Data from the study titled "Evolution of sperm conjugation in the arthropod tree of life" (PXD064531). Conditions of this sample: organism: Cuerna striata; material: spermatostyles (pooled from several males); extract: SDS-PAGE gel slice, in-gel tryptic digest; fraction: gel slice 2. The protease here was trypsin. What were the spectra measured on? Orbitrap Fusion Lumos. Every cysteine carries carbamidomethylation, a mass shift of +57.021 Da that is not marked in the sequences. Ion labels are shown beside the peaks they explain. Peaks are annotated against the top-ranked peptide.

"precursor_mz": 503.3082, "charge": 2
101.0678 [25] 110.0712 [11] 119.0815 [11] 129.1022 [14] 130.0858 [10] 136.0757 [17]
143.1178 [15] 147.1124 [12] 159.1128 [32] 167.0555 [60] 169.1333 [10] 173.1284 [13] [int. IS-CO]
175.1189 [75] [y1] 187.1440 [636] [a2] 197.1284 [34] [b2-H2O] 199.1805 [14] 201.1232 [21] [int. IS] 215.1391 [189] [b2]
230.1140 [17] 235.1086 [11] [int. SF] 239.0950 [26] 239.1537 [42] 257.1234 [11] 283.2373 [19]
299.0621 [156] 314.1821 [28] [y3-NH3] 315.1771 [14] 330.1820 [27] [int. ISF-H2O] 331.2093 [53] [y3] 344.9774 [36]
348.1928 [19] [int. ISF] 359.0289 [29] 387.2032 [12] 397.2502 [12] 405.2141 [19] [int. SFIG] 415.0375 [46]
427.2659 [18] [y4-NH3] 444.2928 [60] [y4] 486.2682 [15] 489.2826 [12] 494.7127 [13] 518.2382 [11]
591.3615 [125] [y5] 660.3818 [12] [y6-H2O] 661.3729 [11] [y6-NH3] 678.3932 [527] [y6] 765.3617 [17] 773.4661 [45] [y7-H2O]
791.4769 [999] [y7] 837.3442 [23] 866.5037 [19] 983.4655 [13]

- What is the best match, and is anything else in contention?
  1. TIISFIGVR, probability 0.99

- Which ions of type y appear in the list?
  y1, y3, y4, y5, y6 and y7.

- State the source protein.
  Carboxylic ester hydrolase (g.39966, A0A1B6F8S3, Cuerna arida), residues 47 to 55.

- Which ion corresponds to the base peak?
  m/z 791.4769 is labelled y7, which refers to the last 7 residues (ISFIGVR), charge 1+.

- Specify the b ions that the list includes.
  b2.